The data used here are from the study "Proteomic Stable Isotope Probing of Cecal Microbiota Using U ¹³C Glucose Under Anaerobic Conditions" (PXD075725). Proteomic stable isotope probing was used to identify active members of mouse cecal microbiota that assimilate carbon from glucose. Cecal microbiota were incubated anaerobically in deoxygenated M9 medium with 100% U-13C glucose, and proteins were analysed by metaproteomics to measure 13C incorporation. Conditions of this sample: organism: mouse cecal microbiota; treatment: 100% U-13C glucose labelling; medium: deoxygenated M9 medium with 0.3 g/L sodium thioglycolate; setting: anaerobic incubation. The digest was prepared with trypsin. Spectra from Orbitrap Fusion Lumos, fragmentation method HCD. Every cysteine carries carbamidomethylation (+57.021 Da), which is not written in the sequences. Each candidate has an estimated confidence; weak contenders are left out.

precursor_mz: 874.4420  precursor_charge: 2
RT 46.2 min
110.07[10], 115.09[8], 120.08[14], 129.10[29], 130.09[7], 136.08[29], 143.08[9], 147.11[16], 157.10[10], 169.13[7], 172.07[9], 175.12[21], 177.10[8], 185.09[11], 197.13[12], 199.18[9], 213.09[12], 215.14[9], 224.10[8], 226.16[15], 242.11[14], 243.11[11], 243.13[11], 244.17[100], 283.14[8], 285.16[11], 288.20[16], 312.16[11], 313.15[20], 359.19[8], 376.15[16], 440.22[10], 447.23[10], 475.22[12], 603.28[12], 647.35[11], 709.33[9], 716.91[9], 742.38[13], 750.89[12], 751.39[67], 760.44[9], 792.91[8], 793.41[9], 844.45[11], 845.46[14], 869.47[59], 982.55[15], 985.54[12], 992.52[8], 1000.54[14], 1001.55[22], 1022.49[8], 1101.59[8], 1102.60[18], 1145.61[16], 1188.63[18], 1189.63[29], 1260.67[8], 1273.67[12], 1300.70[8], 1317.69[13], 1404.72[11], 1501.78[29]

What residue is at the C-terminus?
It is lysine (K).

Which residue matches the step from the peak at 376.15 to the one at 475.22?
That is a gap of 99.07, so it matches valine (V) (residue mass 99.07).

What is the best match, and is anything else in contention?
YPDVQYLPGERPWK 0.95

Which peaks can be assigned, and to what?
* 129.10 = y1-18
* 130.09 = y1-17
* 136.08 = imm Y
* 147.11 = y1
* 312.16 = PDV internal
* 376.15 = b3
* 440.22 = PDVQ internal
* 447.23 = a4
* 475.22 = b4
* 603.28 = b5
* 792.91 = y13^2+
* 793.41 = y13^2+ isotope
* 869.47 = y7
* 982.55 = y8
* 1145.61 = y9
* 1273.67 = y10
Further peaks fit a co-eluting peptide: IEAPVHISNLNVVDPK/2 at m/z 872.98, with b2 243.13, y2 244.17, y3 359.19, b6 647.35, b7 760.44, y9 985.54